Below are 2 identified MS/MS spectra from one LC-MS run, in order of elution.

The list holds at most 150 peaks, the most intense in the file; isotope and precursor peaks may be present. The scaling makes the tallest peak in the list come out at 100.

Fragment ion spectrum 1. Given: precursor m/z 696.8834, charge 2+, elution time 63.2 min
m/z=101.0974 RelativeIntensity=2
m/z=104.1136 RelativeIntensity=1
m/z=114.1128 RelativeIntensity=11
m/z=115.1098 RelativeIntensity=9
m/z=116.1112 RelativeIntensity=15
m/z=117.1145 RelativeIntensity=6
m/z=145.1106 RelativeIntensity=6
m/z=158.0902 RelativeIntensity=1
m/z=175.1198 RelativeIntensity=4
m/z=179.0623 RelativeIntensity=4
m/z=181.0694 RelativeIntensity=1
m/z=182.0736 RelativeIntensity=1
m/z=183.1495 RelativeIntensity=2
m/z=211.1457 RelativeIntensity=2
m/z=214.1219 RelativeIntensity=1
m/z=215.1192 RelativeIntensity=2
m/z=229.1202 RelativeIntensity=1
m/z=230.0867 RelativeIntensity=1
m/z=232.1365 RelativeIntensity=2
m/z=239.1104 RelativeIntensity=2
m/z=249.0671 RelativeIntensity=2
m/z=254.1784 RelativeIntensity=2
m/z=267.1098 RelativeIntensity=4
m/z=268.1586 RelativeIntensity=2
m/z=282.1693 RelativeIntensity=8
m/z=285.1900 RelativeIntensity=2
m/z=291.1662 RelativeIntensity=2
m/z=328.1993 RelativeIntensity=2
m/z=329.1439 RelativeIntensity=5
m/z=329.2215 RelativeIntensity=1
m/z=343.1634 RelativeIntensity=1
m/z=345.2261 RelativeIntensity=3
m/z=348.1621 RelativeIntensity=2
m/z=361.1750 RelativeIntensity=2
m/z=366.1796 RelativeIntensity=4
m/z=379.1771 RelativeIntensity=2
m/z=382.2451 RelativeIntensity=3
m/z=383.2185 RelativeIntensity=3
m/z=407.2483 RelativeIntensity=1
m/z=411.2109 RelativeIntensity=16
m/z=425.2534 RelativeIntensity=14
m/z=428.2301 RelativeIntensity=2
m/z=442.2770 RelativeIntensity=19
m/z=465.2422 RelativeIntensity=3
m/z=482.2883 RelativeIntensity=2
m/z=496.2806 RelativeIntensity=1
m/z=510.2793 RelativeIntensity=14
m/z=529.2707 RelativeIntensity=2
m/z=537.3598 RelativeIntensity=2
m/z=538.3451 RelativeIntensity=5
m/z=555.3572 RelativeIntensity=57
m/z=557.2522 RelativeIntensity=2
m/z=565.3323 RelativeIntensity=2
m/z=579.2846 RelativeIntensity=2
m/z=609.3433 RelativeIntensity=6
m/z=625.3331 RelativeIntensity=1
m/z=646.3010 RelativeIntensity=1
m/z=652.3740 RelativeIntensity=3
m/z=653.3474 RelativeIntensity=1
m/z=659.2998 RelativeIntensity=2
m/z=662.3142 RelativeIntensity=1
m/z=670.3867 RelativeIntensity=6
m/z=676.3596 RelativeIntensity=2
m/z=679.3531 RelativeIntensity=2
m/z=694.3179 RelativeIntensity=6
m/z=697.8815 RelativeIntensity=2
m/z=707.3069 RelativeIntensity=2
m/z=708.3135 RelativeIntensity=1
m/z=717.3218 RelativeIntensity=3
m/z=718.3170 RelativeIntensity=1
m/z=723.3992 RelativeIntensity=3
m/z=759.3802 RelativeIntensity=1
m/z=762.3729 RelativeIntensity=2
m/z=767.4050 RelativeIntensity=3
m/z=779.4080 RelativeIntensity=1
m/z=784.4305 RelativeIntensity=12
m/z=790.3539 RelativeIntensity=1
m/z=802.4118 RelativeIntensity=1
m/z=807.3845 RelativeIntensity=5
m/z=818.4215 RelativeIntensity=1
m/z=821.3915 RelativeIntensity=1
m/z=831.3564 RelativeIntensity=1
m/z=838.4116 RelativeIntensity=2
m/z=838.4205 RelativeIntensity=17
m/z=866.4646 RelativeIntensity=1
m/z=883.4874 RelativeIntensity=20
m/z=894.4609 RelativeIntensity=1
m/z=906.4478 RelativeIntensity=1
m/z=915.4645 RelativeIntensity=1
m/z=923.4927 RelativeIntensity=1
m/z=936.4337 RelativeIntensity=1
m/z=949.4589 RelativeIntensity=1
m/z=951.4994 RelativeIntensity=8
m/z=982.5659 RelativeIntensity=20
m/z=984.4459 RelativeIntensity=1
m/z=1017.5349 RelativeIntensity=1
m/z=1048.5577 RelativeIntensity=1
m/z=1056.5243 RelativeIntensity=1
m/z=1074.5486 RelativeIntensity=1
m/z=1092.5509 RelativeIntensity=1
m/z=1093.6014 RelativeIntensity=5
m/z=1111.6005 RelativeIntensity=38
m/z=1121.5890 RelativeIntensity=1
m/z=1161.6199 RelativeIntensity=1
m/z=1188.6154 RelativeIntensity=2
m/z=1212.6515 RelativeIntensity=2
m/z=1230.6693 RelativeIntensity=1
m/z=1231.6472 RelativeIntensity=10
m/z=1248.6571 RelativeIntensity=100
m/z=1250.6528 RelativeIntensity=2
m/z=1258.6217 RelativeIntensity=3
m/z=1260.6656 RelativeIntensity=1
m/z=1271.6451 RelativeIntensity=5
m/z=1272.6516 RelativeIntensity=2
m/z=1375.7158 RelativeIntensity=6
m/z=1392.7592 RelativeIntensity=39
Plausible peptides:
1) (itraq4)-HEVVNDLPLGR (near certain, 99%)
Bond coverage: 10 of 10; Protein match: Thioredoxin peroxidase (DN052_02080, A0A2W1KHJ0); Residues: 139-149; Taxon: Acidithiobacillus ferrooxidans; Measured neutral mass: 1391.752 Da
Marked peaks: reporter at 114.1128, reporter at 115.1098, reporter at 116.1112, reporter at 117.1145, whole tag at 145.1106, y1-NH3 at 158.0902, y1 at 175.1198, int LP-CO at 183.1495, int LP at 211.1457, int EV at 229.1202, y2 at 232.1365, a1 at 254.1784, b1 at 282.1693, y3-NH3 at 328.1993, int VND at 329.1439, int NDL at 343.1634, y3 at 345.2261, a2 at 383.2185, b2 at 411.2109, y4-NH3 at 425.2534, y4 at 442.2770, a3 at 482.2883, b3 at 510.2793, y5-NH3 at 538.3451, y5 at 555.3572, b4 at 609.3433, y6-H2O at 652.3740, y6 at 670.3867, b5 at 723.3992, y7-NH3 at 767.4050, y7 at 784.4305, b6-NH3 at 821.3915, b6 at 838.4205, y8-NH3 at 866.4646, y8 at 883.4874, b7 at 951.4994, y9 at 982.5659, b8 at 1048.5577, y10-H2O at 1093.6014, y10 at 1111.6005, b9 at 1161.6199

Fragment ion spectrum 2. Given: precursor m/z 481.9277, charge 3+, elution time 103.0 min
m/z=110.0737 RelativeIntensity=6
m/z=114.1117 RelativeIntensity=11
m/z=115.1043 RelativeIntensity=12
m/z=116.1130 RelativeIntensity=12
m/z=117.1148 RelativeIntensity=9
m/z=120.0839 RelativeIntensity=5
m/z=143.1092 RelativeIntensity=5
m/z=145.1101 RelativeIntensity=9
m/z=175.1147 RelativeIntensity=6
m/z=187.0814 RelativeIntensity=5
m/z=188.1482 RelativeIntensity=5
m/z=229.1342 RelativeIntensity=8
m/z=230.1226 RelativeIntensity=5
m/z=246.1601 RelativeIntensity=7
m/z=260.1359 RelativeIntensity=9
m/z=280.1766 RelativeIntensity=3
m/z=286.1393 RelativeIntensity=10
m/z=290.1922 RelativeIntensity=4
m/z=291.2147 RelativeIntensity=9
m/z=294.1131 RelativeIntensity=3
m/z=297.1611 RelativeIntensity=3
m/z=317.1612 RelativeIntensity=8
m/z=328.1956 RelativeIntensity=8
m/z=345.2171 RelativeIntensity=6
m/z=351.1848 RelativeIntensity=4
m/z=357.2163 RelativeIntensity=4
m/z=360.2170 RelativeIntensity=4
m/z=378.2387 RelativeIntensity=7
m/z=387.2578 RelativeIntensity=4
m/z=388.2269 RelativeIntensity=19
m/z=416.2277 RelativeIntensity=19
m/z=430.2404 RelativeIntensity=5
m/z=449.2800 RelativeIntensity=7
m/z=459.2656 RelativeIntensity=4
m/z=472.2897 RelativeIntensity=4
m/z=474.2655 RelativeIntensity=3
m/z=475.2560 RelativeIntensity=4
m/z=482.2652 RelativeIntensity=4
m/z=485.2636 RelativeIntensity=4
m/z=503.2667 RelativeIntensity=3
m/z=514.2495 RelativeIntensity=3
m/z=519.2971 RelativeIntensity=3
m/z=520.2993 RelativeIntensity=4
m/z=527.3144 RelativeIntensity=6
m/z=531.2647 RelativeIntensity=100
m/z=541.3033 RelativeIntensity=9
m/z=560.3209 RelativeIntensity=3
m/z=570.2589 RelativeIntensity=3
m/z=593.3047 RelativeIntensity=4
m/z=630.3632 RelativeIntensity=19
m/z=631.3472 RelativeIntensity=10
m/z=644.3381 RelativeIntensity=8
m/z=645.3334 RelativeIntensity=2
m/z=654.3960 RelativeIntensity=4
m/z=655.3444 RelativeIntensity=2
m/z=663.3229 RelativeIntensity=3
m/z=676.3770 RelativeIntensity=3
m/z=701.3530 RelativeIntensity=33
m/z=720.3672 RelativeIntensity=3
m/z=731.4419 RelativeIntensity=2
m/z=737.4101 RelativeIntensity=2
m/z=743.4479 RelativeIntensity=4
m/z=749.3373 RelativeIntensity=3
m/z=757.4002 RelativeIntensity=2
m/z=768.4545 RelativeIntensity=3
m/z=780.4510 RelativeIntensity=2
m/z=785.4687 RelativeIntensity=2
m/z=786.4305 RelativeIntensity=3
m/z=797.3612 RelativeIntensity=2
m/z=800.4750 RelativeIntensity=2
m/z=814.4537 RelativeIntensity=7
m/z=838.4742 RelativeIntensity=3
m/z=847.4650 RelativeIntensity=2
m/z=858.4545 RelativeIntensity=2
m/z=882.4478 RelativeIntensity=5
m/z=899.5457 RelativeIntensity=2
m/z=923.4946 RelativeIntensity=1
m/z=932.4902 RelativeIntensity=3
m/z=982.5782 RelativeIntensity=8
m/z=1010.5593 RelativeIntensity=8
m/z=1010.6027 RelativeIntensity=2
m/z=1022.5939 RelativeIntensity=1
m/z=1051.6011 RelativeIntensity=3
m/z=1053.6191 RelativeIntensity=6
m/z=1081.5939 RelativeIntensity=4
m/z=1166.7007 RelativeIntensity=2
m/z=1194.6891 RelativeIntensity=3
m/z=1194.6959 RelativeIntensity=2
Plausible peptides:
1) (itraq4)-DGVDLGLVGEVAR (near certain, 99%)
Bond coverage: 9 of 12; Protein match: Acetylglutamate kinase (argB, A0A2W1K6R7); Residues: 143-155; Taxon: Acidithiobacillus ferrooxidans; Measured neutral mass: 1442.761 Da
Marked peaks: reporter at 114.1117, reporter at 115.1043, reporter at 116.1130, reporter at 117.1148, whole tag at 145.1101, y2-NH3 at 229.1342, y2 at 246.1601, b1 at 260.1359, b2 at 317.1612, y3-NH3 at 328.1956, a3 at 388.2269, b3 at 416.2277, y4 at 474.2655, a4 at 503.2667, b4 at 531.2647, y6 at 630.3632, b5 at 644.3381, b6 at 701.3530, y7 at 743.4479, y8 at 800.4750, b7 at 814.4537, y10-H2O at 1010.5593, b10-H2O at 1081.5939

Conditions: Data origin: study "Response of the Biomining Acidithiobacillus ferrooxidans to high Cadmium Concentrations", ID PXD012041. The origin of the sample is Acidithiobacillus ferrooxidans ATCC 53993. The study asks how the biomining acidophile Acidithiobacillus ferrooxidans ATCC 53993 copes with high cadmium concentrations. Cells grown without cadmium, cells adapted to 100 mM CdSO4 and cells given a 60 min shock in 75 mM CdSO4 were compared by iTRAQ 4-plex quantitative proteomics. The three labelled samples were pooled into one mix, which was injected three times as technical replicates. Experimental condition: strain: ATCC 53993; material: cells; itraq mix: control (114), adapted to 100 mM CdSO4 (115), 60 min shock in 75 mM CdSO4 (116). Protease for the digest: trypsin. The instrument was TripleTOF 5600.